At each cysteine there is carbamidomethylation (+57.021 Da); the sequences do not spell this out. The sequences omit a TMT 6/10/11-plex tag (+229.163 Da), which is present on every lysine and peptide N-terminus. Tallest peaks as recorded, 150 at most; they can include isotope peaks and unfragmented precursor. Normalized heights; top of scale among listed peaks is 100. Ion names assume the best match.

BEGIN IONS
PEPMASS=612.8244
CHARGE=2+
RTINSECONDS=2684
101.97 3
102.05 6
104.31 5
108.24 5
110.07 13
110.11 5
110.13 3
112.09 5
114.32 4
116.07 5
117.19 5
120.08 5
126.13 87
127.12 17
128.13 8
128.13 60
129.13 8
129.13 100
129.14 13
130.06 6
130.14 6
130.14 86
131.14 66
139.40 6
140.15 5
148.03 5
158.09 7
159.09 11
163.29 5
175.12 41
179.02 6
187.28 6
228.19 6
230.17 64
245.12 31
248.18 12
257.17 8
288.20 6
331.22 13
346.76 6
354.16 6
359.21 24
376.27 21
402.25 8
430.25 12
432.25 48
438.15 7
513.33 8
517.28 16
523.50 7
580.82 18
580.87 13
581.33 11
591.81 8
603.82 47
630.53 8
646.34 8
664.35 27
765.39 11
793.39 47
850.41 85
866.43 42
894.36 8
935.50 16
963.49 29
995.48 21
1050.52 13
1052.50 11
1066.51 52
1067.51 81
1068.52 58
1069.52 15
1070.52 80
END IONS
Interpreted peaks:
175.12,y1 +R
432.25,y4 +GIS
866.43,y8
359.21,b1 +E
430.25,b2 +A
517.28,b3 +S
664.35,b4 +F
793.39,b5 +E
850.41,b6 +G
963.49,b7 +I
1050.52,b8 +S
158.09,y1-NH3
245.12,y2-NH3
646.34,b4-H2O
331.22,a1
402.25,a2
765.39,a5
935.50,a7
603.82,parent-H2O++
102.05,immonium E
112.09,immonium R-NH3
120.08,immonium F
230.17,intact tag
126.13,tag reporter
127.12,tag reporter
128.13,tag reporter
128.13,tag reporter
129.13,tag reporter
129.13,tag reporter
129.14,tag reporter
130.14,tag reporter
130.14,tag reporter
131.14,tag reporter
Call: EASFEGISR
P(correct): 99%
Mods: only the fixed ones
Calculated monoisotopic mass: 1223.6349 Da
Intensity explained: 65%
Backbone bonds with an ion: 8 of 8
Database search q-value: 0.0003
Protein match: Xaa-Pro dipeptidase (PEPD, A0ABI7X4S9)
Position in protein: 212-220
Observed mass: 1223.634 Da

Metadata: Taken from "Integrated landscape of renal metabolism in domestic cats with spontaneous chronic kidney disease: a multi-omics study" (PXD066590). Organism: Felis catus. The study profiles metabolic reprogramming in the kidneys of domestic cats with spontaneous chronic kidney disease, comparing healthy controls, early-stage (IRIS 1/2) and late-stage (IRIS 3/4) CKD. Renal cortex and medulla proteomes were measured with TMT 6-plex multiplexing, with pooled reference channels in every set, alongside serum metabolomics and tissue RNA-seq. Conditions of this sample: material: kidney cortex. Enzyme used for proteolysis: trypsin. Source instrument: Orbitrap Fusion Lumos.